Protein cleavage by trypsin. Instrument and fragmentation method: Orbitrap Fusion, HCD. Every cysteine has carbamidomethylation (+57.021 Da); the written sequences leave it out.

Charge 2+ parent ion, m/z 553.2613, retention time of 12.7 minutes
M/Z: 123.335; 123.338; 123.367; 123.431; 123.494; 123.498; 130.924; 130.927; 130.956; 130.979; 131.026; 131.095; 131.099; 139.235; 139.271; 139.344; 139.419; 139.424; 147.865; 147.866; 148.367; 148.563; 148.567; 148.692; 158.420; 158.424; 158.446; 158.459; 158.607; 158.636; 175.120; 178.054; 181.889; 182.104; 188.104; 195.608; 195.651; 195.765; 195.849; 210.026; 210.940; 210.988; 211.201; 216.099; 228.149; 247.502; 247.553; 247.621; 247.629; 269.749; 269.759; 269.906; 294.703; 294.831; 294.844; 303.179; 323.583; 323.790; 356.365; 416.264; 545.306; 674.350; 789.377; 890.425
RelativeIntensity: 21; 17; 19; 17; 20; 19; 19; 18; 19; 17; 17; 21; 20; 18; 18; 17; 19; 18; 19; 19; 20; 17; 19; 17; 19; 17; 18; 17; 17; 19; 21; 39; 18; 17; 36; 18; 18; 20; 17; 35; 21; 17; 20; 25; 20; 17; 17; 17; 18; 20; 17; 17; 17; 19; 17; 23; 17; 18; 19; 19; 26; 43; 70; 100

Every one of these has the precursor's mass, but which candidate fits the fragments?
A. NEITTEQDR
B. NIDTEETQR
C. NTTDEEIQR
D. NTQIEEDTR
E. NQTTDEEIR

Candidate C.

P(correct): 99%
Interpreted peaks:
y1 175.120
a2 188.104
b2 216.099
y2 303.179
y3 416.264
y4 545.306
y5 674.350
y6 789.377
y7 890.425